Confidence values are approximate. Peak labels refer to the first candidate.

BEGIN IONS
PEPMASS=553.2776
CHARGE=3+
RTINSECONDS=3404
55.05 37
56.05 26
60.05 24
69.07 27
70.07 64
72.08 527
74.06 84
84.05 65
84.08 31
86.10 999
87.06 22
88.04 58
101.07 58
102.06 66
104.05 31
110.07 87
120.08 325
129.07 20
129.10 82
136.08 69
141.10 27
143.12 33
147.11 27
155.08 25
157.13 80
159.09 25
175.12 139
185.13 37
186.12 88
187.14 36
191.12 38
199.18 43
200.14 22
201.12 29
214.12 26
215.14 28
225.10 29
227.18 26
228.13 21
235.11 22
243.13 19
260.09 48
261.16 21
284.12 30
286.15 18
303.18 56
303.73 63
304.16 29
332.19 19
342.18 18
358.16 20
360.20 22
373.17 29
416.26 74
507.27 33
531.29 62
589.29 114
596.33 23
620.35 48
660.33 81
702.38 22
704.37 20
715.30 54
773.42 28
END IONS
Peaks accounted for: y(1) +R at 175.12, y(2) +Q at 303.18, y(3) +L at 416.26, y(4) +D at 531.29, y(5) +E at 660.33, y(6) +I at 773.42, b(2) +HS at 225.10, b(6) at 715.30, y(2)-NH3 at 286.15, internal AI-CO at 157.13, internal AI at 185.13, internal IE-CO at 215.14, internal SF at 235.11, internal IE at 243.13, internal FL at 261.16, internal IED at 358.16, immonium S at 60.05, immonium V at 72.08, immonium E-H2O at 84.05, immonium L/I at 86.10, immonium D at 88.04, immonium Q at 101.07, immonium E at 102.06, immonium H at 110.07, immonium F at 120.08
Peptide candidates:
#1 HSFLDDVAIEDLQR: 0.99
Modifications: none
Formula: C72H112N20O25
Calculated mass: 1656.8107 Da
Precursor mass error: +0.1 ppm
Intensity explained: 67%
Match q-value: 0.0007
Measured neutral mass: 1656.811 Da
Termini: one end was not made by the enzyme
Order taken from the database: H1-S2, F3-D6, V7-A8

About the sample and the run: The sample was sourced from Fructobacillus tropaeoli. Recorded for this sample: strain: CRL 2034; material: cell-free extract; medium: MRSf; time: 24 h growth; extract: size-exclusion chromatography selenium peak fraction, trypsin digest. The digest was prepared with trypsin. MS2 spectra: HCD, acquired on Q Exactive HF.